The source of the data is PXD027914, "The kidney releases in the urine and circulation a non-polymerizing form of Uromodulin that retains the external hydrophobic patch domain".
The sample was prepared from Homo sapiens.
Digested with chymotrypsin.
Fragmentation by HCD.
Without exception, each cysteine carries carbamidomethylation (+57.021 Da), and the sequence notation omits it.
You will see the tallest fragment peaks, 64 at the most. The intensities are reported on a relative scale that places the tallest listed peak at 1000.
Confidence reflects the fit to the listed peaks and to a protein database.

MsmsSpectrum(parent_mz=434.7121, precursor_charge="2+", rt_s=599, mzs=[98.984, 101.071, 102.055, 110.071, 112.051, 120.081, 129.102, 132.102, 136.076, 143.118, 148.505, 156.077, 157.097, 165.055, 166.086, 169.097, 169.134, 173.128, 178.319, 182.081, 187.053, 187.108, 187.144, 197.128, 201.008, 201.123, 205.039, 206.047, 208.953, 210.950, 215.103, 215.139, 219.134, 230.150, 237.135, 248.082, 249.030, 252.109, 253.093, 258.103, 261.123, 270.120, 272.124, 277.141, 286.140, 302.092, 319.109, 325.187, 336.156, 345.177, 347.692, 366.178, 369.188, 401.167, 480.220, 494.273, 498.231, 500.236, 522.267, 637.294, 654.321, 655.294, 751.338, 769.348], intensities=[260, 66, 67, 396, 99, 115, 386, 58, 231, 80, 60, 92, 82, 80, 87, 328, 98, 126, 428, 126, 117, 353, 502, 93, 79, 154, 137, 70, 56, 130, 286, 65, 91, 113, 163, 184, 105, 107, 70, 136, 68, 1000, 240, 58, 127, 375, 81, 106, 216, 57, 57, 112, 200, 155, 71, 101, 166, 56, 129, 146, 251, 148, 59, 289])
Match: VDGVEVHN, 0.99
Mods: none
Chemical formula: C36H57N11O14
Error: +1.2 ppm
Share of listed intensity explained: 39%
Cleavages seen: 6 of 7
Assignments: 102.055 is imm. E | 110.071 is imm. H | 187.108 is a2 | 215.103 is b2 | 252.109 is y2-H2O | 253.093 is y2-NH3 | 270.120 is y2 | 272.124 is b3 | 286.140 is internal GVE | 366.178 is internal EVH | 369.188 is y3 | 401.167 is internal DGVE | 480.220 is y4-H2O | 498.231 is y4 | 500.236 is b5 | 637.294 is y6-NH3 | 654.321 is y6 | 751.338 is y7-H2O | 769.348 is y7